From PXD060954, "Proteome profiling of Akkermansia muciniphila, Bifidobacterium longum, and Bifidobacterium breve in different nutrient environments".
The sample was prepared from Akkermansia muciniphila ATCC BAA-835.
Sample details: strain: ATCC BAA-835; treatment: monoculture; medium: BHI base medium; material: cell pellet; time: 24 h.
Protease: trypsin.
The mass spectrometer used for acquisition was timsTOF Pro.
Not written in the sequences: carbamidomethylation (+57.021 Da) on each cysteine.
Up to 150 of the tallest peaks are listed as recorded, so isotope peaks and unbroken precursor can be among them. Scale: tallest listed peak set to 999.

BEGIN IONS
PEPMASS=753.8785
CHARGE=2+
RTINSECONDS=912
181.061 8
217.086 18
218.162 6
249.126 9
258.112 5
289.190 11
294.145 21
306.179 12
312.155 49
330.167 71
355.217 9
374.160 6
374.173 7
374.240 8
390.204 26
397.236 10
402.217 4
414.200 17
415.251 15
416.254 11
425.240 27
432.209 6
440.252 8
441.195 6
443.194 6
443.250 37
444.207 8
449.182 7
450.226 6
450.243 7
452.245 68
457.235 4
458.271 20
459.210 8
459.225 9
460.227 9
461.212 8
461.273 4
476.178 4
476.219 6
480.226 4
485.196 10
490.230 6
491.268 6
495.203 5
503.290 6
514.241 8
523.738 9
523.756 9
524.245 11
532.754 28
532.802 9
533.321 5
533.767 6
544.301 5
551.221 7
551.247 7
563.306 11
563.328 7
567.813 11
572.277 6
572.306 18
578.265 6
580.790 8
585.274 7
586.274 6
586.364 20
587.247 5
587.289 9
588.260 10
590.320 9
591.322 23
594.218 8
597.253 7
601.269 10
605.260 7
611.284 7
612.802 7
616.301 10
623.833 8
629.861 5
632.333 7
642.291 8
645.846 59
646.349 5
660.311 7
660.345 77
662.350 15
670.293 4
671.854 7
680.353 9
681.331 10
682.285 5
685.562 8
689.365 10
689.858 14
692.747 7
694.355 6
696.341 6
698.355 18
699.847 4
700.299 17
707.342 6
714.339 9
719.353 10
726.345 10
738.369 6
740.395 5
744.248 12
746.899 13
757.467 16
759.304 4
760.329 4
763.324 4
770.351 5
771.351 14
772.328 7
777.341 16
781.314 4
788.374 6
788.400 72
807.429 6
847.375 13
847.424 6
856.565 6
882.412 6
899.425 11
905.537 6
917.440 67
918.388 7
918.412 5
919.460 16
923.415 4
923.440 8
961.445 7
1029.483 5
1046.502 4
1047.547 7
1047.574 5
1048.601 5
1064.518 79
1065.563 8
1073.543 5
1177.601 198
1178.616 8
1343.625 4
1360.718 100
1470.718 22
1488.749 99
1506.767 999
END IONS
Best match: ESILFEQAHYAAK
Estimated confidence: very high, 99%
Modified residues: none; Formula: C69H103N17O21; Monoisotopic mass: 1505.7514 Da; Precursor error: -6.0 ppm; Share of listed intensity explained: 64%; Cleavages seen: 9 of 12; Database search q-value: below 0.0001; Protein match: TPR repeat-containing protein (Amuc_0466, B2UNJ2); Position in protein: 498-510; Observed mass: 1505.742 Da; Residues the ladder does not order: A8-H9, A11-K13
Matched peaks: 1506.767 parent, 1177.601 y10, 1064.518 y9, 660.345 y6, 788.400 y7, 330.167 b3, 452.245 y4, 917.440 y8, 645.846 y11^2, 312.155 b3-H2O, 443.250 b4, 532.754 y9^2, 425.240 b4-H2O, 390.204 LFE internal, 217.086 b2, 572.306 b5-H2O, 289.190 y3, 899.425 y8-H2O, 524.245 y9-NH3^2, 689.365 y12^2, 719.353 b6, 601.269 b10-NH3^2, 459.225 y8^2, 590.320 b5, 680.353 y12-H2O^2, 523.756 y9-H2O^2, 580.790 y10-NH3^2, 450.226 y8-H2O^2, 572.277 y5-NH3, 503.290 ILFE internal, 847.424 b7, 646.349 y11^2 13C, 461.273 SILF internal, 1046.502 y9-H2O, 1343.625 b12-NH3
Likely also present: FPESSGFGIKPVSR [z=2] - 374.173 b3, 458.271 y4, 586.364 y5, 605.260 b6, 1360.718 y13